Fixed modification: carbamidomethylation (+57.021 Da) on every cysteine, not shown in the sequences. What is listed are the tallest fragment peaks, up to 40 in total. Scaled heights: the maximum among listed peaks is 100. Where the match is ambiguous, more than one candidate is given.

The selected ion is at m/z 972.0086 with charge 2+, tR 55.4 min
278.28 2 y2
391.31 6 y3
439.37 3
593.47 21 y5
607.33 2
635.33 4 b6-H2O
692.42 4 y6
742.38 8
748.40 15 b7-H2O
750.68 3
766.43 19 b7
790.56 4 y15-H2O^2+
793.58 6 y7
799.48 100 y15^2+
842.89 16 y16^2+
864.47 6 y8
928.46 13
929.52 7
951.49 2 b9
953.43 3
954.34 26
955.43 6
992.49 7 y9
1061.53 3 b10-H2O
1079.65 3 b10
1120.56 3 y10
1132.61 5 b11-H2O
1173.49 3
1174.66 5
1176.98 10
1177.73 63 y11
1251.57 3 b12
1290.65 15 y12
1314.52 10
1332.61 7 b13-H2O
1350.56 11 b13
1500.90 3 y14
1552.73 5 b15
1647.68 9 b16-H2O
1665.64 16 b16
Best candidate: EESPPLIGQQATVSDIPR[Label:13C(6)]
ID confidence: confident
Competing matches: none
Theoretical neutral mass: 1942.0103 Da; Error: -3.9 ppm; Share of listed intensity explained: 78%; Cleavages seen: 13 of 17; Observed mass: 1942.003 Da

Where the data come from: The analysed material came from Mus musculus. Experimental condition: strain: TtT/GF; material: cultured cells; silac mix: vehicle (light) and TGFβ (heavy); fraction: fraction 1. Proteins were digested with trypsin. Instrument for these spectra: LTQ Orbitrap. Fragments were measured at unit resolution, so match them within 0.5 m/z.